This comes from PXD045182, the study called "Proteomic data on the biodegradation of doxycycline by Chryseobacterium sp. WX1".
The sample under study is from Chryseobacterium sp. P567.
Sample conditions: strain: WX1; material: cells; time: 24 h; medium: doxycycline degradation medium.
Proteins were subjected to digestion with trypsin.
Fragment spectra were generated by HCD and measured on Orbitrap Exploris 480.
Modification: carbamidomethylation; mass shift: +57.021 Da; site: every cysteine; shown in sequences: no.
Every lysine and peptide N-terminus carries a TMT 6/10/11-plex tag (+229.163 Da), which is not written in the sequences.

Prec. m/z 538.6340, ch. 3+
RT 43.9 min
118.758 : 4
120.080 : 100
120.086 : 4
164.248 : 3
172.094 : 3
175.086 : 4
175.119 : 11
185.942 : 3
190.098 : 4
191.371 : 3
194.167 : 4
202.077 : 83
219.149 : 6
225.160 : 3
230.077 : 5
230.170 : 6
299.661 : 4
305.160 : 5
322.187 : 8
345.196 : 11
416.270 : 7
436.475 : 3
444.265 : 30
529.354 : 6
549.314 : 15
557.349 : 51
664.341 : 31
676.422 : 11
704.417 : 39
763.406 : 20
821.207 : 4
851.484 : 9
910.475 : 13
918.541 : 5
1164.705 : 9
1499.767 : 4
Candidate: DVLFFVDNIFR, secure
Modifications: only the fixed ones; Formula: C75[13C]4H117N16[15N]O19; Monoisotopic mass: 1612.8816 Da; Precursor mass error: -0.9 ppm; Backbone bonds with an ion: 9 of 10; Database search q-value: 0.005; Precursor neutral mass: 1612.880 Da; Order not shown by the fragments: N8-I9
Peak annotations:
118.758 : 4 (?)
120.080 : 100 (imm(F))
120.086 : 4 (?)
164.248 : 3 (?)
172.094 : 3 (?)
175.086 : 4 (?)
175.119 : 11 (y1)
185.942 : 3 (?)
190.098 : 4 (?)
191.371 : 3 (?)
194.167 : 4 (?)
202.077 : 83 (?)
219.149 : 6 (?)
225.160 : 3 (?)
230.077 : 5 (internal DN)
230.170 : 6 (cleaved tag)
299.661 : 4 (?)
305.160 : 5 (y2-NH3)
322.187 : 8 (y2)
345.196 : 11 (b1)
416.270 : 7 (a2)
436.475 : 3 (?)
444.265 : 30 (b2)
529.354 : 6 (a3)
549.314 : 15 (y4)
557.349 : 51 (b3)
664.341 : 31 (y5)
676.422 : 11 (a4)
704.417 : 39 (b4)
763.406 : 20 (y6)
821.207 : 4 (?)
851.484 : 9 (b5)
910.475 : 13 (y7)
918.541 : 5 (?)
1164.705 : 9 (?)
1499.767 : 4 (?)